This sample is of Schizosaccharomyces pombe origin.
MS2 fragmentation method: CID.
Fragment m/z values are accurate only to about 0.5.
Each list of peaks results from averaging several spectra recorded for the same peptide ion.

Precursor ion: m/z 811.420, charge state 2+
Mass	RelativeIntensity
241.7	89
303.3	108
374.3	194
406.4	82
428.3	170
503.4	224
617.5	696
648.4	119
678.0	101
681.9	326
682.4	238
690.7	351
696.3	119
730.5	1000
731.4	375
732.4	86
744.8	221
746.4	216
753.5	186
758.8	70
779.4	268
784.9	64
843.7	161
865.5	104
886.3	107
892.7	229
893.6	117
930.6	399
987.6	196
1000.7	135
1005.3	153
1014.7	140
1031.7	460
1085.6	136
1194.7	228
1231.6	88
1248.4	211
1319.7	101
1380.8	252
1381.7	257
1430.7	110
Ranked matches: {"LQWYTSILNEAQR": 0.99}
Modified residues: none | Intensity explained: 73% | Bond coverage: 10 of 12 | Taxon: Schizosaccharomyces pombe
Peak annotations:
y6: 730.5
y5: 617.5
y9: 1031.7
y8: 930.6
y6 13C: 731.4
y11 2+: 690.7
y11-H2O 2+: 681.9
b6: 779.4
y11 13C: 1381.7
y11: 1380.8
b7: 892.7
y10: 1194.7
y4: 503.4
b8-H2O: 987.6
y3: 374.3
b3: 428.3
y7: 843.7
y9-NH3: 1014.7
b7 13C: 893.6
b12-NH3: 1430.7
y2: 303.3
b11: 1319.7
b10-NH3: 1231.6